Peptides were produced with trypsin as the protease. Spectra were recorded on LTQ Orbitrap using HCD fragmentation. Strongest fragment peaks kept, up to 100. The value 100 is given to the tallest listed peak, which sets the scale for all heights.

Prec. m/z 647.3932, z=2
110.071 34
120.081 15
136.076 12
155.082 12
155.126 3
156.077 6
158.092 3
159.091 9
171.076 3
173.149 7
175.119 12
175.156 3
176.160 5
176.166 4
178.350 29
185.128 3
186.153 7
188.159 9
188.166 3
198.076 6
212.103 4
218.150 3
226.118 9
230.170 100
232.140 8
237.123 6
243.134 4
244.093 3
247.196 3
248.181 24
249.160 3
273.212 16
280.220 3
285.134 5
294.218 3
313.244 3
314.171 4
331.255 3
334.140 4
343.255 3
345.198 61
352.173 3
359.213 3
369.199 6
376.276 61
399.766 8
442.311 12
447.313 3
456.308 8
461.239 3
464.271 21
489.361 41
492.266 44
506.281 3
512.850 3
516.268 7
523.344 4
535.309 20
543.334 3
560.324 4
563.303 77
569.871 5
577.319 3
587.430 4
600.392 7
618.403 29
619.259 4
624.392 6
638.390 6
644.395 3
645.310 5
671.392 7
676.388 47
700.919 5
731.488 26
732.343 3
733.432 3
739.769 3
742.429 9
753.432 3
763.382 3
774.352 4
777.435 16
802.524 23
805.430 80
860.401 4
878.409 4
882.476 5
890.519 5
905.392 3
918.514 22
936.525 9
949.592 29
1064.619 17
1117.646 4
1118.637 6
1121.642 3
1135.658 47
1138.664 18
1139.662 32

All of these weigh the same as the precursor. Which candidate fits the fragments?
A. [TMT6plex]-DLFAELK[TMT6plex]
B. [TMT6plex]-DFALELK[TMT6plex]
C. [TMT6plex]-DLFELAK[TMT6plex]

B ([TMT6plex]-DFALELK[TMT6plex]). Matched b and y ions: 8 for A, 12 for B and 5 for C.

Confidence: 99%
Assigned peaks:
376.276: y1
489.361: y2
618.403: y3
731.488: y4
802.524: y5
949.592: y6
345.198: b1
492.266: b2
563.303: b3
676.388: b4
805.430: b5
918.514: b6
600.392: y3-H2O
464.271: a2
535.309: a3
777.435: a5
890.519: a6
638.390: prec-H2O++
185.128: int. AL
243.134: int. LE
314.171: int. ALE
461.239: int. FALE
120.081: immonium F
230.170: whole tag